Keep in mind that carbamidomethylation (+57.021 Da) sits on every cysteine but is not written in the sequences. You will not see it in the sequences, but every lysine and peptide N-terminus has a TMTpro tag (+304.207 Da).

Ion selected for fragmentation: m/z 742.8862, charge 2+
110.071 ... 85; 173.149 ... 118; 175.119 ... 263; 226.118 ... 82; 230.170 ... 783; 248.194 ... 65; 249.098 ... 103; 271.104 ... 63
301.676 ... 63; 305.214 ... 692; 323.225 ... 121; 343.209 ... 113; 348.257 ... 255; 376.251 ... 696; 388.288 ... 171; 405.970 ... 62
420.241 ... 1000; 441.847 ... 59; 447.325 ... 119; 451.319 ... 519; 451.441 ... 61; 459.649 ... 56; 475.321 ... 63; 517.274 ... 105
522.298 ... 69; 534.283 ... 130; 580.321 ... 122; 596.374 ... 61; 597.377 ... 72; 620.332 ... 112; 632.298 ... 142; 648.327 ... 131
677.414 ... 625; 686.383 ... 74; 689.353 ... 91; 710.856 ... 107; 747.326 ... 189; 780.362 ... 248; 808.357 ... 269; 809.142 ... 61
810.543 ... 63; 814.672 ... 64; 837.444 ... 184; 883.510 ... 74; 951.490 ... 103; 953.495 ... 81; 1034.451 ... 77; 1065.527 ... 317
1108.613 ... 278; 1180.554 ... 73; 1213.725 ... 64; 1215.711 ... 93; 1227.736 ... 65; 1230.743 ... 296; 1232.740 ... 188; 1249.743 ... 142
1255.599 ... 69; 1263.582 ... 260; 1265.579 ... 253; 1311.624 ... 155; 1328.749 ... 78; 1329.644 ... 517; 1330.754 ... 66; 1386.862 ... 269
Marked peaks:
b1	420.241
intact tag	305.214
y3	677.414
y1	451.319
y6	1065.527
b4	808.357
a4	780.362
y4	837.444
b3	648.327
b2	534.283
a3	620.332
y5	951.490
b6	1034.451
First choice: N(+0.98)NNCPEK
Confidence: firm, 98%
PTMs: deamidation on N1; Calculated mass: 1483.7586 Da; Mass error: -0.5 ppm; Backbone bonds with an ion: 5 of 6; Precursor neutral mass: 1483.758 Da

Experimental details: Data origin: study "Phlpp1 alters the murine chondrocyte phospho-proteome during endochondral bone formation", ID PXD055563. Species of origin: Mus musculus. The sample: material: chondrocytes; extract: total protein (unenriched); fraction: 05. The proteins were cleaved with trypsin. Tandem mass spectra were obtained on Orbitrap Fusion Lumos.